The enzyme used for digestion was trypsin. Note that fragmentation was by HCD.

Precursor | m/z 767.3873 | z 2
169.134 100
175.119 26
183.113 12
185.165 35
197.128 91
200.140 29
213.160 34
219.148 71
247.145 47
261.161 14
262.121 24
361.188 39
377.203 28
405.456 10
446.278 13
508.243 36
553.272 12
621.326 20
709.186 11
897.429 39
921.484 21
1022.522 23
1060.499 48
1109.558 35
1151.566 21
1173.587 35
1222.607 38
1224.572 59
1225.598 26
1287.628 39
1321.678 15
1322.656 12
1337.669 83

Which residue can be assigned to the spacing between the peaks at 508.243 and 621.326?
They sit 113.083 apart, and that matches leucine or isoleucine (L/I) (residue mass 113.084).

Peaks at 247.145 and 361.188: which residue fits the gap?
For a gap of 114.043, the match is asparagine (N), with residue mass 114.043.

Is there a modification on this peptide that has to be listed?
No.

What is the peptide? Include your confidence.
VFNLYEFIMTEK - 99%

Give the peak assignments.
219.15 is a2, 1060.50 is y8, 247.15 is b2, 361.19 is b3, 897.43 is y7, 1287.63 is y10, 508.24 is y4, 1173.59 is y9, 377.20 is y3, 621.33 is y5

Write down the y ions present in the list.
y3, y4, y5, y7, y8, y9 and y10.

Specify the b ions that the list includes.
b2 and b3.